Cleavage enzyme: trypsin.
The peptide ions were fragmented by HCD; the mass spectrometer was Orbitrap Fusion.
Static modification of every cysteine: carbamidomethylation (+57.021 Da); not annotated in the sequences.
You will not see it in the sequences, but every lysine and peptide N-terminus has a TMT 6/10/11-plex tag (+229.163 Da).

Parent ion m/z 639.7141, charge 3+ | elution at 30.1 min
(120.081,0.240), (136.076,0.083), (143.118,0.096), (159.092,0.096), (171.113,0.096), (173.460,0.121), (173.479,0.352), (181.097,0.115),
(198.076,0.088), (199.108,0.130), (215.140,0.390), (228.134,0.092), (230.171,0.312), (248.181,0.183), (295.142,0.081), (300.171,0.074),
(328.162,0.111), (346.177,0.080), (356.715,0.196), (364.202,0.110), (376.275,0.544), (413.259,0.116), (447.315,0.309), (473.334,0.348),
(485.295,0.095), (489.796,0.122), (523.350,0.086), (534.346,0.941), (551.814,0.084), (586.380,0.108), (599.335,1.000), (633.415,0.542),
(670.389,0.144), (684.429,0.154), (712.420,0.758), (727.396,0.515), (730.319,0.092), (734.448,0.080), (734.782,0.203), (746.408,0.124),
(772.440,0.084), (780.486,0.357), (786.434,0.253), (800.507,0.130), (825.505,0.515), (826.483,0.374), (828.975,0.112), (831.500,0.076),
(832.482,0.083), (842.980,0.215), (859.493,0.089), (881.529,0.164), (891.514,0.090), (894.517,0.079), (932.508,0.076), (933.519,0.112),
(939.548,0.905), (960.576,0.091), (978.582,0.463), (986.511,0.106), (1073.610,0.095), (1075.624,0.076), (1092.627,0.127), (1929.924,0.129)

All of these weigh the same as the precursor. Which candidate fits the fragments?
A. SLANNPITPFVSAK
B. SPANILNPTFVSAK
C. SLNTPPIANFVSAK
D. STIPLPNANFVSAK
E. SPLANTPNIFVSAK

B fits best.

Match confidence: very high
Assignments: 376.275 (y1), 447.315 (y2), 534.346 (y3), 633.415 (y4), 780.486 (y5), 881.529 (y6), 978.582 (y7), 489.796 (y7(2+)), 1092.627 (y8), 485.295 (b3), 599.335 (b4), 712.420 (b5), 825.505 (b6), 939.548 (b7), 960.576 (y7-H2O), 684.429 (a5), 171.113 (PT-CO internal), 181.097 (PT-H2O internal), 199.108 (PT internal), 228.134 (NI internal), 346.177 (PTF internal), 120.081 (immonium F), 230.171 (tag ion)